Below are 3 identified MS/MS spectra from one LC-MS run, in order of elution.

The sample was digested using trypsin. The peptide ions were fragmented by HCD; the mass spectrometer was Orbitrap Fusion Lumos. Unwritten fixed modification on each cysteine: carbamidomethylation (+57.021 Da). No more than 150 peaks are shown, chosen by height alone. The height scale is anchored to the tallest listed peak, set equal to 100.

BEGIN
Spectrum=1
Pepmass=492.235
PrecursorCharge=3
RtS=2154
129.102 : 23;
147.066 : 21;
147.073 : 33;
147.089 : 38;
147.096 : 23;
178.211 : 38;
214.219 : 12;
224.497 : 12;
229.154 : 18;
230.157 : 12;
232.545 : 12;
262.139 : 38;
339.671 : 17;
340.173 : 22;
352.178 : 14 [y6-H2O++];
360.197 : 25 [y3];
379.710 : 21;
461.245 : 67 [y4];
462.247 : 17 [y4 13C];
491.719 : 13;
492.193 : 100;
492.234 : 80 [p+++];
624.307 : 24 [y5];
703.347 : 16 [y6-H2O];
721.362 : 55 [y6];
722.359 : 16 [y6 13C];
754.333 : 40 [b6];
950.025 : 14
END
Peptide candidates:
1) LDAHWMPYTANR - high
Molecular formula: C66H95N19O18S | Bonds covered: 4 of 11 | Order not shown by the fragments: L1-M6, A10-R12

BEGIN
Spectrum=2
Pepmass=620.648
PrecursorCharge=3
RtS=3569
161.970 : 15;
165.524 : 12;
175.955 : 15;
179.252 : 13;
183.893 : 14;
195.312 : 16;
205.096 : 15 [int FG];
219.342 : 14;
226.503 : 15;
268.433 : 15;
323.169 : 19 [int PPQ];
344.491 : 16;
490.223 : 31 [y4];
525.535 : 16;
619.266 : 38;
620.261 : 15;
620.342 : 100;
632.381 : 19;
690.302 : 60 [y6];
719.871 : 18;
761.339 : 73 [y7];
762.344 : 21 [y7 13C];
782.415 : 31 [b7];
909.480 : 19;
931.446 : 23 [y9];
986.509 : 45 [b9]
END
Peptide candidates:
1) APPQLFQFGLAAEDEAR - high
Molecular formula: C84H126N22O26 | Bonds covered: 6 of 16 | Order not shown by the fragments: A1-Q7, A12-E13, D14-R17

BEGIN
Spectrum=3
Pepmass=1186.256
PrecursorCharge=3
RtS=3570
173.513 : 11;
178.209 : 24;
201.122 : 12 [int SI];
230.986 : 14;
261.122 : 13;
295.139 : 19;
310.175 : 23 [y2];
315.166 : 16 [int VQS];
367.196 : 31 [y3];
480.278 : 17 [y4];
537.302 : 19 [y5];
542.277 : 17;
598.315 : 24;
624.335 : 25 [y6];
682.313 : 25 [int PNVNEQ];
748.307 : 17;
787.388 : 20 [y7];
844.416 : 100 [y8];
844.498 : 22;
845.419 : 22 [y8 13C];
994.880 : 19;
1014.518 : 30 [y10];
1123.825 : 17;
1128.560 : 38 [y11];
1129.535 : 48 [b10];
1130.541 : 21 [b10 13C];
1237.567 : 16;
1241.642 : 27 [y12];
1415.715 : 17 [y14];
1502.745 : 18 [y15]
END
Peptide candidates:
1) GDFKPNVNEQPGSASVVQSISSSLNGIGYSGIGYK - high
Molecular formula: C155H242N42O54 | Bonds covered: 13 of 34 | Order not shown by the fragments: G1-Q10, P11-I20, G26-I27, Y34-K35